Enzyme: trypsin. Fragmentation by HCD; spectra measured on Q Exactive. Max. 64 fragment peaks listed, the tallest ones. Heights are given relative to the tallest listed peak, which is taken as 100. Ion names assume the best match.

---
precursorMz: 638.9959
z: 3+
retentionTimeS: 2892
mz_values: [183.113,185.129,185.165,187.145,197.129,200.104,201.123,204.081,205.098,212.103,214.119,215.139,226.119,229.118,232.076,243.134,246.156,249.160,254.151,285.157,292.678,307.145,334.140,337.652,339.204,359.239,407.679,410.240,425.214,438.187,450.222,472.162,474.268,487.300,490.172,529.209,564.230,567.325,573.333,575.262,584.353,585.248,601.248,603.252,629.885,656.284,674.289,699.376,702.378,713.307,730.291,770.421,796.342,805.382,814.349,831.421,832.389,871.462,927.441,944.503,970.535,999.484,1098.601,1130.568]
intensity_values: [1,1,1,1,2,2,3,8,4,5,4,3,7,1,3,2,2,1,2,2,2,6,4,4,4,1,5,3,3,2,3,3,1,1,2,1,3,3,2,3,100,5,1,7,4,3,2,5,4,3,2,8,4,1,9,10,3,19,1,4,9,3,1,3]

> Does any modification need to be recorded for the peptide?
Yes - carbamidomethylation on C1.

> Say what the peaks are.
246.156: y(2)+; 359.239: y(3)+; 487.300: y(4)+; 584.353: y(5)+; 292.678: y(5)++; 699.376: y(6)+; 770.421: y(7)+; 871.462: y(8)+; 970.535: y(9)+; 232.076: b(2)+; 490.172: b(6)+; 603.252: b(7)+; 674.289: b(8)+; 567.325: y(5)-NH3+; 472.162: b(6)-H2O+; 585.248: b(7)-H2O+; 656.284: b(8)-H2O+; 713.307: b(9)-H2O+; 814.349: b(10)-H2O+; 927.441: b(11)-H2O+; 204.081: a(2)+; 575.262: a(7)+; 183.113: internal SL-H2O; 185.129: internal LA; 187.145: internal TL-CO; 197.129: internal TL-H2O; 201.123: internal SL; 215.139: internal TL; 226.119: internal PQ; 339.204: internal PQI; 410.240: internal PQIA

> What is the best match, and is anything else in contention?
1. C[Carbamidomethyl]AGGGSLAGTLVTADPQIAR (secure)

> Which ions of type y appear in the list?
y2, y3, y4, y5, y6, y7, y8 and y9.